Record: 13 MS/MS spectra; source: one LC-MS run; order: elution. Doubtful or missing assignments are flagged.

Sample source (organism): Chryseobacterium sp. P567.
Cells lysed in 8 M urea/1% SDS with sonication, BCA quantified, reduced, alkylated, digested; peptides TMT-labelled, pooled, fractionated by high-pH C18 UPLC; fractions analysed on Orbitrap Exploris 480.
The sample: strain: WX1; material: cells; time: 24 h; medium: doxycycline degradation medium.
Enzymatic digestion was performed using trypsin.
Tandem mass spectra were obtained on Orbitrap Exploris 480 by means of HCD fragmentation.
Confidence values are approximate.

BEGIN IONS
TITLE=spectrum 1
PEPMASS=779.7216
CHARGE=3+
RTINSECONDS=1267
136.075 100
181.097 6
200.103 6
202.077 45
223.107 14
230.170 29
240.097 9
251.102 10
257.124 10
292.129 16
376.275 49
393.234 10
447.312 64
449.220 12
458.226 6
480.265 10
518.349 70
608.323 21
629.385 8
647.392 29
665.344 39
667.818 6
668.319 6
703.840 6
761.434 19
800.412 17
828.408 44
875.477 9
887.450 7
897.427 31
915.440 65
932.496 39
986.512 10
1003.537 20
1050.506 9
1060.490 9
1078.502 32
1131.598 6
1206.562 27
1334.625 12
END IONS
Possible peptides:
* [TMT6plex]-YSQGYSYQQAGNNEAAK[TMT6plex], 99%
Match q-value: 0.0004
Fragment ions:
mz,ion
136.075,imm. Y
518.349,y3
915.440,b6
447.312,y2
376.275,y1
828.408,b5
932.496,y7
665.344,b4
1078.502,b7
897.427,b6-H2O
230.170,intact tag
647.392,y4
1206.562,b8
608.323,b3
1003.537,y8
761.434,y5
800.412,a5
292.129,int(YQ)
223.107,int(YS-CO)
1334.625,b9
251.102,int(YS)
986.512,y8-NH3
257.124,int(QQ)
393.234,b1
480.265,b2
875.477,y6
1050.506,a7
1060.490,b7-H2O
629.385,y4-H2O
887.450,a6
1131.598,y9
200.103,int(QA)

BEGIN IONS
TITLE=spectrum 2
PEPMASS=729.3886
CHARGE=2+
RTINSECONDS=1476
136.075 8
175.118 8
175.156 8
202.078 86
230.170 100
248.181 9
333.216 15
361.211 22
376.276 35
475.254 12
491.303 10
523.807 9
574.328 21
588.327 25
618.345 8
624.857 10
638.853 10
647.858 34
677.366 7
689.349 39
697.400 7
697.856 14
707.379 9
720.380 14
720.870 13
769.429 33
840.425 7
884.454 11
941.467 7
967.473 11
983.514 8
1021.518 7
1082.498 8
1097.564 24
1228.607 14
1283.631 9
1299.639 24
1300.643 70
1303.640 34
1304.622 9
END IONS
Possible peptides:
* [TMT6plex]-MGVTYADDK[TMT6plex], 99%
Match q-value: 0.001
Fragment ions:
mz,ion
230.170,intact tag
376.276,y1
588.327,y3-H2O
1097.564,y8
361.211,b1
333.216,a1
720.380,prec-H2O²⁺
720.870,prec-NH3²⁺
967.473,b7
491.303,y2
1082.498,b8
136.075,imm. Y
618.345,b4
677.366,y4
840.425,y5
941.467,y6

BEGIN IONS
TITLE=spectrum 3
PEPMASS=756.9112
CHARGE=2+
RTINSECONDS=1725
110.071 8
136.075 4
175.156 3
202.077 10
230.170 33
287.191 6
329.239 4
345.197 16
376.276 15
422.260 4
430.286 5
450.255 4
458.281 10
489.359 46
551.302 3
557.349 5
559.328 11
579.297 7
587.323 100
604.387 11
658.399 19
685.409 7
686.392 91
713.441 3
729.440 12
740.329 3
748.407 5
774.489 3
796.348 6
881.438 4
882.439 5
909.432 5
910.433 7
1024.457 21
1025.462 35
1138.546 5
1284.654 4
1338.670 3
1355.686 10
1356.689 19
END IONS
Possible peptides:
* [TMT6plex]-GYEC[Carbamidomethyl]GLN[Deamidated]LK[TMT6plex], 99%
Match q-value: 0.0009
Fragment ions:
mz,ion
489.359,y2
230.170,intact tag
1024.457,b7
376.276,y1
604.387,y3
579.297,b3
796.348,b5
287.191,b1
909.432,b6
422.260,a2
881.438,a6
136.075,imm. Y
450.255,b2
551.302,a3
774.489,y5

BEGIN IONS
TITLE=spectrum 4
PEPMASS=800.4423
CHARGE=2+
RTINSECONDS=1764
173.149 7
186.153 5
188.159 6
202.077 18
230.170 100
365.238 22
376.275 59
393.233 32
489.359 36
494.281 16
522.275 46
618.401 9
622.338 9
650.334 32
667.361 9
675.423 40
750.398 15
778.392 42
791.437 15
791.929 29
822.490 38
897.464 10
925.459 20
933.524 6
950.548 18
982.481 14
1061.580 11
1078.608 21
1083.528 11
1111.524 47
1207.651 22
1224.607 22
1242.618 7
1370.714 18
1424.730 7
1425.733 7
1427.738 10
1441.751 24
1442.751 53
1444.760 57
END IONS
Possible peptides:
* [TMT6plex]-YEQQFGEIK[TMT6plex], 99%
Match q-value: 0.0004
Fragment ions:
mz,ion
230.170,intact tag
376.275,y1
1111.524,b7
522.275,b2
778.392,b4
675.423,y4
822.490,y5
489.359,y2
650.334,b3
393.233,b1
791.929,prec-NH3²⁺
1224.607,b8
1207.651,y8
365.238,a1
1078.608,y7
925.459,b5
950.548,y6
494.281,a2
750.398,a4
791.437,prec-H2O²⁺
982.481,b6
1083.528,a7
1061.580,y7-NH3
897.464,a5
618.401,y3
622.338,a3
933.524,y6-NH3

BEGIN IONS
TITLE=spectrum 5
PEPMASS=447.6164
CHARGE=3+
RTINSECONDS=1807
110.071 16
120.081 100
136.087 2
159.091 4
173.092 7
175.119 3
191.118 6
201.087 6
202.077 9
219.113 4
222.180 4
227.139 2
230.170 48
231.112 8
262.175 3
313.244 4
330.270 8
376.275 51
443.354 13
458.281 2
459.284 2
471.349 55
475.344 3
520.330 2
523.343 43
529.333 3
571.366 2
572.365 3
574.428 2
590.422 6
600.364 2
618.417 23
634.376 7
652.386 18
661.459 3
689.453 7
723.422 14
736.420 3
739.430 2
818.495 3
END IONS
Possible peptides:
* K[TMT6plex]LFAEFK[TMT6plex], 75%
* something else, 25%
Fragment ions:
mz,ion
120.081,imm. F
471.349,b2
376.275,y1
230.170,intact tag
523.343,y2
618.417,b3
652.386,y3
723.422,y4
443.354,a2
330.270,a1
689.453,b4
173.092,int(AE-CO)
634.376,y3-H2O
590.422,a3
191.118,int(FA-CO)
201.087,int(AE)
219.113,int(FA)
661.459,a4
818.495,b5
262.175,y2²⁺

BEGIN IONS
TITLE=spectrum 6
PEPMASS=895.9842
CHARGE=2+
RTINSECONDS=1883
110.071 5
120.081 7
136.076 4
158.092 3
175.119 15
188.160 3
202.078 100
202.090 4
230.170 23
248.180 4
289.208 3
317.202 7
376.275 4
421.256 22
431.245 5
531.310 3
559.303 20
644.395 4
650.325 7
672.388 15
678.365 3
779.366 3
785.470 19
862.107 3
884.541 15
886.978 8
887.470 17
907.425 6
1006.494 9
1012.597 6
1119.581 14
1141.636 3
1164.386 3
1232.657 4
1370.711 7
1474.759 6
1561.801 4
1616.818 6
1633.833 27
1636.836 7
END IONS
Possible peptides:
* [TMT6plex]-SNQILVQENDFVR, 99%
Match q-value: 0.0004
Fragment ions:
mz,ion
230.170,intact tag
421.256,y3
559.303,b3
785.470,b5
887.470,prec-NH3²⁺
884.541,b6
175.119,y1
672.388,b4
1119.581,y9
1006.494,y8
886.978,prec-H2O²⁺
650.325,y5
1370.711,b10
317.202,b1
120.081,imm. F
1012.597,b7
1474.759,y12
907.425,y7
431.245,b2
1232.657,y10
644.395,a4
531.310,a3
779.366,y6
1141.636,b8
289.208,a1
158.092,y1-NH3

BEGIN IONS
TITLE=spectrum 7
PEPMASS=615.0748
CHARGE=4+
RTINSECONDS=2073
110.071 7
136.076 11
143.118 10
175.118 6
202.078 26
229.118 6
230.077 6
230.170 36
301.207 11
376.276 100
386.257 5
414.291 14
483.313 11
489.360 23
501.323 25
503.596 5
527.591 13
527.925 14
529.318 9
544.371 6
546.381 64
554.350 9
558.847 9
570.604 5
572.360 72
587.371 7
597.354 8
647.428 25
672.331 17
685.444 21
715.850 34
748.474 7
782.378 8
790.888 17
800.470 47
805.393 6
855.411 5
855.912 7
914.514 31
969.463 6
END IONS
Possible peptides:
* [TMT6plex]-AISALDNLSGSNADETTGIK[TMT6plex] with a sodium ion in place of a proton (+21.982 Da); the site is not settled, 90%
Fragment ions:
mz,ion
376.276,y1
572.360,b4
546.381,y3
800.470,b6
230.170,intact tag
715.850,y12²⁺
914.514,b7
647.428,y4
501.323,b3
489.360,y2
685.444,b5
672.331,y11²⁺
414.291,b2
301.207,b1
483.313,b3-H2O
554.350,b4-H2O
748.474,y5
230.077,int(DN)
229.118,int(LD)

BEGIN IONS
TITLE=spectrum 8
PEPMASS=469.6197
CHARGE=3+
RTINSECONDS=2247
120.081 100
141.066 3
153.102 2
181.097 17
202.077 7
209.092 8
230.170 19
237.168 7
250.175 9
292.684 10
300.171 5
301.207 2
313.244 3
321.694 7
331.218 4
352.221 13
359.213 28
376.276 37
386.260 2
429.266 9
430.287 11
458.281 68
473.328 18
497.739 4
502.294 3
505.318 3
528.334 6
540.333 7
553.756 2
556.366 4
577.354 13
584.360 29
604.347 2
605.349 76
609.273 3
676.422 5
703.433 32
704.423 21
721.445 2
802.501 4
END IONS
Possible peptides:
* [TMT6plex]-EVFVFT[Dehydrated]PK[TMT6plex], 90%
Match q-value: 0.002
Fragment ions:
mz,ion
120.081,imm. F
605.349,b3
458.281,b2
376.276,y1
703.433,y4
359.213,b1
704.423,b4
230.170,intact tag
473.328,y2
181.097,int(T[Dehydrated]P)
577.354,a3
352.221,y4²⁺
430.287,a2
237.168,y2²⁺
676.422,a4
802.501,y5
331.218,a1
556.366,y3
153.102,int(T[Dehydrated]P-CO)

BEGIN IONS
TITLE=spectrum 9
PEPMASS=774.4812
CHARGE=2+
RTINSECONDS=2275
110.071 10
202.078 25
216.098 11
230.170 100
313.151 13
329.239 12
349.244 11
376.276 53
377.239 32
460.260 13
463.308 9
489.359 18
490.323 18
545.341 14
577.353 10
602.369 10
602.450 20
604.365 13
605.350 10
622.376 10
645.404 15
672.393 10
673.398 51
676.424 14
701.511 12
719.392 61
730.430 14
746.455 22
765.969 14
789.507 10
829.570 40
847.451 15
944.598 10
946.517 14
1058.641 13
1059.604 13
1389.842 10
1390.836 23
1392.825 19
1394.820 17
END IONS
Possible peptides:
* [TMT6plex]-FINN[Deamidated]QVLIK[TMT6plex], 99%
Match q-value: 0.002
Fragment ions:
mz,ion
230.170,intact tag
719.392,b4
376.276,y1
829.570,y5
377.239,b1
489.359,y2
490.323,b2
847.451,b5
765.969,prec-NH3²⁺
946.517,b6
1058.641,y7
604.365,b3
1059.604,b7
701.511,y4
349.244,a1
944.598,y6

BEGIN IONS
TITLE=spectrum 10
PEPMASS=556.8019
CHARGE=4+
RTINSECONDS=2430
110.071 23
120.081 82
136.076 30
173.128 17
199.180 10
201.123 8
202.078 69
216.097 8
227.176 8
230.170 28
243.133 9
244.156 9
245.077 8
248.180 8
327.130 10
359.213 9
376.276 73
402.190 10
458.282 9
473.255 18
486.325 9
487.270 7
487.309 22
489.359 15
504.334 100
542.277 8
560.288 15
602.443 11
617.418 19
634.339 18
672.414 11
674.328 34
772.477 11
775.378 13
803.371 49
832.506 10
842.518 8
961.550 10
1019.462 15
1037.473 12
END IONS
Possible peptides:
* [TMT6plex]-ENSNEFSIIQ[Deamidated]NTLQK[TMT6plex], 70%
* [TMT6plex]-ENSNEFSIIQN[Deamidated]TLQK[TMT6plex], 20%
Fragment ions under the best match:
mz,ion
504.334,y2
120.081,imm. F
376.276,y1
803.371,b5
674.328,b4
230.170,intact tag
487.309,y2-NH3
617.418,y3
473.255,b2
173.128,int(SI-CO)
1019.462,b7-H2O
560.288,b3
775.378,a5
1037.473,b7
199.180,int(II-CO)
961.550,y6
832.506,y5
486.325,y2-H2O
359.213,b1
243.133,int(IQ[Deamidated])
244.156,y2-NH3²⁺
216.097,int(NT)
201.123,int(SI)
227.176,int(II)
542.277,b3-H2O

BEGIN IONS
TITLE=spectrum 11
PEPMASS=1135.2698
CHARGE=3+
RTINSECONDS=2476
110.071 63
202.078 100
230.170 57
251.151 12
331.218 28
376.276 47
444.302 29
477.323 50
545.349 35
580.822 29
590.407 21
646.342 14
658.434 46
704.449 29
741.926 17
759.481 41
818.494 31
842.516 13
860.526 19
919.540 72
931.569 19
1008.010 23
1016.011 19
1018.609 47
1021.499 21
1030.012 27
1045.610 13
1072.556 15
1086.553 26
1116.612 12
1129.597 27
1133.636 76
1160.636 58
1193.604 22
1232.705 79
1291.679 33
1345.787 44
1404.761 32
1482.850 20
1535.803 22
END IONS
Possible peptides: unidentified

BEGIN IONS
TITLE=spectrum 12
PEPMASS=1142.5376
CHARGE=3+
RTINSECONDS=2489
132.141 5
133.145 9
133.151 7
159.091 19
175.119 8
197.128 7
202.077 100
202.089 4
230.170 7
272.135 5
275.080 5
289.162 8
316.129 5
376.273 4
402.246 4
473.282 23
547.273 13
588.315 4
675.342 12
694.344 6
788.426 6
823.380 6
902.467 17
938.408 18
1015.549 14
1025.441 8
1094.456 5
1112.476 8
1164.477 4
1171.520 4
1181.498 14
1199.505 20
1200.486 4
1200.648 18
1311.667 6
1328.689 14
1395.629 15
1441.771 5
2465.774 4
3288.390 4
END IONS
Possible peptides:
* [TMT6plex]-MADFEDSSSPTWENC[Carbamidomethyl]IQGQVNLADAVRR, 90%
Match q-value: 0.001
Fragment ions:
mz,ion
1199.505,b9
159.091,imm. W
938.408,b6
1181.498,b9-H2O
547.273,b3
1025.441,b7
1112.476,b8
175.119,y1
230.170,intact tag
694.344,b4
823.380,b5
1094.456,b8-H2O

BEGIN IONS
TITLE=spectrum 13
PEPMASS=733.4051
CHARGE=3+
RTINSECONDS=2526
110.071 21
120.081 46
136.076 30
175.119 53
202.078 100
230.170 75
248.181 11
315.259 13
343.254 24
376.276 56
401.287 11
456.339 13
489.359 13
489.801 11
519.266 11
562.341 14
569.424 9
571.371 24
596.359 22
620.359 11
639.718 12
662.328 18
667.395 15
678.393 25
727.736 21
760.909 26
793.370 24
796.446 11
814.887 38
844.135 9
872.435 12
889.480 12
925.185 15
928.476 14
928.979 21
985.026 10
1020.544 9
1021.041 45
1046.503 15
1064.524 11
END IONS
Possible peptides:
* [TMT6plex]-LIILGGNTVSEGDVASFVR + a sodium ion in place of a proton (+21.982 Da) (site open), 40%
* something else, 60%
Fragment ions:
mz,ion
230.170,intact tag
175.119,y1
120.081,imm. F
678.393,y6
343.254,b1
727.736,prec-NH3³⁺
928.979,y18²⁺ iso1
928.476,y18²⁺
456.339,b2
315.259,a1
872.435,y8
569.424,b3